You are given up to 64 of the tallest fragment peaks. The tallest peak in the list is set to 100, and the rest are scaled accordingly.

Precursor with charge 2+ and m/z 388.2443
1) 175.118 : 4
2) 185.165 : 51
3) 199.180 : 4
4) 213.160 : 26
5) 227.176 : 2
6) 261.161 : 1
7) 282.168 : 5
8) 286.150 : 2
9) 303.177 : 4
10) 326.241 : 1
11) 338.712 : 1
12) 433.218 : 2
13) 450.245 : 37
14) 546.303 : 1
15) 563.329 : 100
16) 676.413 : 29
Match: LVFAVAR
Match confidence: tentative
Neutral mass: 774.474 Da
Assigned peaks: [(563.33, "y5"), (185.17, "a2"), (213.16, "b2"), (282.17, "y5^2+"), (175.12, "y1"), (546.30, "y5-NH3")]

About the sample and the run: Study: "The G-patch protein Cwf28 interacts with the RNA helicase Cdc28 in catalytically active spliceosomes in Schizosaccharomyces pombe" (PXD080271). The origin of the sample is Schizosaccharomyces pombe. The study asks which proteins associate with the essential fission yeast G-patch protein Cwf28, to place it within the spliceosome. Native Cwf28-containing complexes were isolated by tandem affinity purification from a TAP-tagged strain and identified by LC-MS/MS. Two biological replicates were each measured in technical duplicate, with no control pulldown. Recorded for this sample: strain: h- cwf28-TAP::KanMX4; genotype: Cwf28 C-terminally TAP-tagged; material: tandem affinity purification eluate from cells; treatment: bait: Cwf28-TAP; medium: YE + 5S, 32 °C; extract: tandem affinity purification, tryptic digest. enzyme=trypsin. The spectra come from LTQ Orbitrap Elite, and fragmentation was by HCD.